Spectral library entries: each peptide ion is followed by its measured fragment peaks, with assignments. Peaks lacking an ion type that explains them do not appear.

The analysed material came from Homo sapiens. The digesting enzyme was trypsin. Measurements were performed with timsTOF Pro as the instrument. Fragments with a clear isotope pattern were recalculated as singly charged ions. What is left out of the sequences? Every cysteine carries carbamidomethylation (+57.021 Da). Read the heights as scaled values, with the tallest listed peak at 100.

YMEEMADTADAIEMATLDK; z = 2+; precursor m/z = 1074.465
267.114 71 a2
424.151 61 b3
476.269 23 y4
547.306 25 y5
553.196 100 b4
727.274 17 a6
755.271 72 b6
807.396 85 y7
870.302 59 b7
1024.365 32 b9-H2O
1106.546 32 y10
1177.585 38 y11
1464.712 19 y14
Conf.: 99%

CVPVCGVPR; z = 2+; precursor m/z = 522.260
255.146 1 y2-NH3
428.262 4 y4
513.248 2 int. PVCGV
588.292 19 y5
687.361 7 y6
784.413 100 y7
Conf.: 99%